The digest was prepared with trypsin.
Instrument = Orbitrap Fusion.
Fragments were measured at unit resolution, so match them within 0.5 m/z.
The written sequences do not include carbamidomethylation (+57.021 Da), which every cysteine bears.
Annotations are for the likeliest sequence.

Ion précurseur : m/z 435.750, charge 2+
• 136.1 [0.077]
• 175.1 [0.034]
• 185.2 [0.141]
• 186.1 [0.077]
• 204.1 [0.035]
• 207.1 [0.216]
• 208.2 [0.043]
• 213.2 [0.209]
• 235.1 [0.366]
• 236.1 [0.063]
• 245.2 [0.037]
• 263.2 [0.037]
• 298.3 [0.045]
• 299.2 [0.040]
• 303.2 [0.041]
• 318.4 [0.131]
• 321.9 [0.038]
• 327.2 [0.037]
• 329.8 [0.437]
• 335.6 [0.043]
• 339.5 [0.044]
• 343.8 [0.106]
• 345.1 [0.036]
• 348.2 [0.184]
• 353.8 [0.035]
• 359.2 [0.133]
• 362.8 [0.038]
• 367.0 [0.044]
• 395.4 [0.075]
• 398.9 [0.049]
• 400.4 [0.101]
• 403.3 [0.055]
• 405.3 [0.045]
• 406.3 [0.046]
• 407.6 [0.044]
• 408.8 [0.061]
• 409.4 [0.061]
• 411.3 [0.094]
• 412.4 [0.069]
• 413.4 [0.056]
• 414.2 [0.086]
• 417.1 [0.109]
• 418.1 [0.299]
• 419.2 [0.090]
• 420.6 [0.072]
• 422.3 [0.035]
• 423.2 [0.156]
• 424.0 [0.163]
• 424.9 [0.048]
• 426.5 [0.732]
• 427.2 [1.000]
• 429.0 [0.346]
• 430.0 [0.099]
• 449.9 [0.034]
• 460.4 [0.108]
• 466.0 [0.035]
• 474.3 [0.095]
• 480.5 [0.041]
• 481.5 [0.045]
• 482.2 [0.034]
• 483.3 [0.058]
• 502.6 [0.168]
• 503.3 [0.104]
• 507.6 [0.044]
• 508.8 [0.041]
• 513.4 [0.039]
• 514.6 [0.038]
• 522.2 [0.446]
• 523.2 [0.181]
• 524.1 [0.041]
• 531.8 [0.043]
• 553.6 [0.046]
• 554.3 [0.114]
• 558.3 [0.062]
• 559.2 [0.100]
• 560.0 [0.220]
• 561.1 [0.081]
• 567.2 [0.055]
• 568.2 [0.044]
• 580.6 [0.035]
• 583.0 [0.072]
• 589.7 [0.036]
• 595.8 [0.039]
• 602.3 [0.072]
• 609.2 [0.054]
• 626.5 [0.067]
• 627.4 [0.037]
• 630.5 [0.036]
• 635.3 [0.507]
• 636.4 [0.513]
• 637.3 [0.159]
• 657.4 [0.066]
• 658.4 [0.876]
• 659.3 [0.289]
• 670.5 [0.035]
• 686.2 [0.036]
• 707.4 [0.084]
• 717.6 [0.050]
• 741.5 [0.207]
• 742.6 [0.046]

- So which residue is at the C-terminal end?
  Residue: lysine (K).

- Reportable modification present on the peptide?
  No.

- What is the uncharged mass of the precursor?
  869.485 Da, from (m/z − 1.00728) × 2.

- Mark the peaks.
    204.1 y2 +GK
  626.5 y6
  741.5 y7 +D
  245.2 b2 +ED
  554.3 b5 +VPL
  423.2 b4-H2O
  426.5 prec-H2O(2+)
  742.6 y7 M+1

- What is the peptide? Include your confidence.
  EDVPLLGK (fairly high)

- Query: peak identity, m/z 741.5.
  The m/z 741.5 peak is y7, meaning the last 7 residues (DVPLLGK), charge 1+.

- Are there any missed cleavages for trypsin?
  No.

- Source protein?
  Large ribosomal subunit protein bL9c (KP509_04G054000, A0A8T2UX29), residues 58 to 65.